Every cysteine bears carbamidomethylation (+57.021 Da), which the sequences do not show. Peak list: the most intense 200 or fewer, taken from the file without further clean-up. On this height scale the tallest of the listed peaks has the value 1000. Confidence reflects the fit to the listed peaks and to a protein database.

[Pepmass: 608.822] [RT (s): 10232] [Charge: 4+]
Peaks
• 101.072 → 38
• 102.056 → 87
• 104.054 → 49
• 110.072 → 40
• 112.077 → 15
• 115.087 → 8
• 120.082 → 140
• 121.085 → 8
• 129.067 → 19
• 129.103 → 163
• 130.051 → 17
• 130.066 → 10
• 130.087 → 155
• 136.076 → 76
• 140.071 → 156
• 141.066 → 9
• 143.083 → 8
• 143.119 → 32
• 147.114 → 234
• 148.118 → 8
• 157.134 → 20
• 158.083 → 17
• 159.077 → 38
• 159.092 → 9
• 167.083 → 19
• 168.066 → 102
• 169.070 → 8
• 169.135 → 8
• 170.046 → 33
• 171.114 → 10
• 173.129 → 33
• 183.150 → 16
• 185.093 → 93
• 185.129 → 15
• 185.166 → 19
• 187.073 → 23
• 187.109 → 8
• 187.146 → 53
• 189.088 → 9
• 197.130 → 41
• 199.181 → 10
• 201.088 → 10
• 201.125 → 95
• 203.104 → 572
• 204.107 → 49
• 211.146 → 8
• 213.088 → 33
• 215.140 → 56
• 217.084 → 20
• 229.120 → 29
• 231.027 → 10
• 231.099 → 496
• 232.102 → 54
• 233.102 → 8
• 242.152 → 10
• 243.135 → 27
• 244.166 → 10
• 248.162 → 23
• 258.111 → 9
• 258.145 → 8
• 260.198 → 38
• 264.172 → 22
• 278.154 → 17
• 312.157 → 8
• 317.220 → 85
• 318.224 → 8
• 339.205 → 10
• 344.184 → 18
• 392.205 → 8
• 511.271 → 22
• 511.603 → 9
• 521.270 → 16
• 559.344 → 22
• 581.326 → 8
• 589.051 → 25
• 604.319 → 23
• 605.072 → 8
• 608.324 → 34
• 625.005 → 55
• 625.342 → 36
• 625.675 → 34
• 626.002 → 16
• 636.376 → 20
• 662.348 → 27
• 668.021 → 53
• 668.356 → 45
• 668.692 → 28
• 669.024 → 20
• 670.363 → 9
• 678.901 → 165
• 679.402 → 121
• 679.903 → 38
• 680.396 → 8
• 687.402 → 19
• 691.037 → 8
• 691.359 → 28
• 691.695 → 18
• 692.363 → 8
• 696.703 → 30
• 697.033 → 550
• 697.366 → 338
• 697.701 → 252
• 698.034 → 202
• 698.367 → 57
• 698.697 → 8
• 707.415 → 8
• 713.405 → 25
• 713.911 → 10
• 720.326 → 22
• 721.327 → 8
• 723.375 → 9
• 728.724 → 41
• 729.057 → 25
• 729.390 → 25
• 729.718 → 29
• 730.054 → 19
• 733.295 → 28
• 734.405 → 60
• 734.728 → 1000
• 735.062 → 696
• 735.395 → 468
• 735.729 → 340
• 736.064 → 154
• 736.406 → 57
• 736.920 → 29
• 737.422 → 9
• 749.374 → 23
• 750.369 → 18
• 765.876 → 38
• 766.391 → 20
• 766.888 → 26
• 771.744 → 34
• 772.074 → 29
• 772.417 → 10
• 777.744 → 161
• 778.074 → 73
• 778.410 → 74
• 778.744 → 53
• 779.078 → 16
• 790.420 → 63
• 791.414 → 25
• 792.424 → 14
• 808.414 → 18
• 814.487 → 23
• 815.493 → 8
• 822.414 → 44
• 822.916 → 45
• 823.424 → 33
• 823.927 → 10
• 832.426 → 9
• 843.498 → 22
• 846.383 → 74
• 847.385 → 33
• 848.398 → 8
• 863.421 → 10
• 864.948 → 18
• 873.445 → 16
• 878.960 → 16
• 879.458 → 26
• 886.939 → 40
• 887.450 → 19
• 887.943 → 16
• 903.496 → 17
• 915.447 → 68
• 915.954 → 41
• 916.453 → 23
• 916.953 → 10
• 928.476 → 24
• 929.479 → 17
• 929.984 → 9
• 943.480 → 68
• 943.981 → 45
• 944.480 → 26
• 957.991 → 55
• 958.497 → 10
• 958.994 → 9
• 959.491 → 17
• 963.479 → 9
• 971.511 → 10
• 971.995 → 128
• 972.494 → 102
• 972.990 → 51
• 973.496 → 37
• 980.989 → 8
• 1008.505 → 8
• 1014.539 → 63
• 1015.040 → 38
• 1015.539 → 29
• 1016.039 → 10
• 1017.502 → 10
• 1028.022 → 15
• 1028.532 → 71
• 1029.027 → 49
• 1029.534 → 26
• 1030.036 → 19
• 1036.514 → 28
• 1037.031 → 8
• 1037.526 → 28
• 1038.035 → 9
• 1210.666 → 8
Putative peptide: TEISEMNRN[Deamidated]ISRLQAEIEGLK
Certainty: 0.65
Could also be: TEISEMN[Deamidated]RNISRLQAEIEGLK [0.25]; TEISEMNRNISRLQ[Deamidated]AEIEGLK [0.05]
The peaks do not settle the modification site.
Taxon: Homo sapiens
Peak identities for the leading candidate: 101.07 (imm. Q); 102.06 (imm. E); 104.05 (imm. M); 129.10 (y1-H2O); 130.09 (y1-NH3); 143.12 (internal GL-CO); 147.11 (y1); 148.12 (y1 M+1); 159.08 (internal EG-CO); 171.11 (internal GL); 173.13 (internal IS-CO); 187.07 (internal EG); 189.09 (internal SE-CO); 201.09 (internal AE); 201.13 (internal IS); 203.10 (a2); 204.11 (a2 M+1); 213.09 (b2-H2O); 215.14 (internal EI-CO); 217.08 (internal SE); 229.12 (internal N[Deamidated]I); 231.10 (b2); 232.10 (b2 M+1); 242.15 (internal LQ); 243.14 (internal EI); 260.20 (y2); 317.22 (y3); 318.22 (y3 M+1); 344.18 (b3); 559.34 (y5); 581.33 (y15+++); 604.32 (prec-H2O++++); 625.01 (y16+++); 625.34 (y16+++ M+1); 625.68 (y16+++ M+2); 668.02 (y17+++); 668.36 (y17+++ M+1); 668.69 (y17+++ M+2); 669.02 (y17+++ M+3); 678.90 (y12++); 679.40 (y12++ M+1); 679.90 (y12++ M+2); 697.03 (y18+++); 697.37 (y18+++ M+1); 697.70 (y18+++ M+2); 698.03 (y18+++ M+3); 734.73 (y19+++); 735.06 (y19+++ M+1); 735.40 (y19+++ M+2); 735.73 (y19+++ M+3); 777.74 (y20+++); 778.07 (y20+++ M+1); 778.41 (y20+++ M+2); 778.74 (y20+++ M+3)

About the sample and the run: Species of origin: Homo sapiens. Conditions of this sample: method: Q Exactive, LC-MS/MS. Proteins were subjected to digestion with trypsin. Frag. method: HCD.